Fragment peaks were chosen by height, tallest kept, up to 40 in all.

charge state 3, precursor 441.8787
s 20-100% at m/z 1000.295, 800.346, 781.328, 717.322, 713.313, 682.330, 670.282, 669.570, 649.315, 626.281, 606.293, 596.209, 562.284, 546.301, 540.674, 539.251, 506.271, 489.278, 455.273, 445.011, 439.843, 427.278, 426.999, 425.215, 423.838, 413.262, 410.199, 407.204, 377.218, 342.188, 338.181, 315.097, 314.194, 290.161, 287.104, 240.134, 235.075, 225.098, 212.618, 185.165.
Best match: HSLSVSSSM(+15.99)SASK, confident, 99%
Elemental formula: C52H90N16O22S; Monoisotopic mass: 1322.6136 Da; Precursor mass error: +0.5 ppm; Organism: Chlorobaculum tepidum; Neutral mass: 1322.614 Da; Order not shown by the fragments: H1-S2, M9-K13
Explained peaks:
ion	m/z
b2	225.098
b3	338.181
b4-H2O	407.204
b4	425.215
b5-H2O	506.271
y5	539.251
y6-CH4SO	562.284
y6	626.281
y7-CH4SO	649.315
y7	713.313
y8	800.346

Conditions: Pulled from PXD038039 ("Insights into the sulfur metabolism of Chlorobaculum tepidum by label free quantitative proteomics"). Organism: Chlorobaculum tepidum TLS. Experimental condition: material: whole cell lysate; time: 40 hours post incubation. For digestion, trypsin was used. Fragmentation = HCD.